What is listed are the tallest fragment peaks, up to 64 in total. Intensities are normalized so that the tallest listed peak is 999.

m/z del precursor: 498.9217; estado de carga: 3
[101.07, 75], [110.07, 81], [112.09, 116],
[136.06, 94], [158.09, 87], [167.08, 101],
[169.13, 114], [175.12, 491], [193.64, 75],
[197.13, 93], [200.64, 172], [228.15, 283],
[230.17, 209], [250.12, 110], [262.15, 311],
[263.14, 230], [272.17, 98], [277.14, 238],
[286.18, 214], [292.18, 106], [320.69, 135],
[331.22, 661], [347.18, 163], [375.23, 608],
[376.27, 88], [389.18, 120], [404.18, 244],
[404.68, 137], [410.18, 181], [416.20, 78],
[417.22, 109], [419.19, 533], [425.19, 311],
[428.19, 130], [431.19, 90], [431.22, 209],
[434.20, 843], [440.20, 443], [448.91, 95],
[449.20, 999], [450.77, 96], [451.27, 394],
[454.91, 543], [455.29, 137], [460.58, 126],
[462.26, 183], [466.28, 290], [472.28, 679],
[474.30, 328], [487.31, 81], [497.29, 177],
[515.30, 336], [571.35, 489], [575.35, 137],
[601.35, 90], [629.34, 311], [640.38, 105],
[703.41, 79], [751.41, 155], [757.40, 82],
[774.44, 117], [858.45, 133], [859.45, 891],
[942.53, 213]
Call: [TMT6plex]-TPSNQS[Phospho]PVISR
Confidence: confident
Other candidates: none
Precursor mass error: -0.6 ppm
Explained intensity: 33%
Cleavages seen: 9 of 10
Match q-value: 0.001
Neutral mass: 1493.743 Da
What each peak is: 331.22: b1, 375.23: y3, 175.12: y1, 571.35: y5, 515.30: b3, 474.30: y4, 425.19: y7-17^2+, 262.15: y2, 629.34: b4, 286.18: y5^2+, 230.17: cleaved tag, 497.29: b3-18, 320.69: y6-98^2+, 112.09: immonium R-17, 640.38: y6-98, 601.35: a4, 158.09: y1-17, 757.40: b5, 487.31: a3, 101.07: immonium Q

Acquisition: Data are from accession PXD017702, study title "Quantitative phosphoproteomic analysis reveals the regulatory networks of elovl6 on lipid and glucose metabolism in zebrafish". Source organism: Danio rerio. Conditions of this sample: material: liver; extract: IMAC phosphopeptide enrichment; tmt mix: wild type and elovl6 knockout livers. The enzyme used for digestion was trypsin. Acquired on Q Exactive Plus with HCD.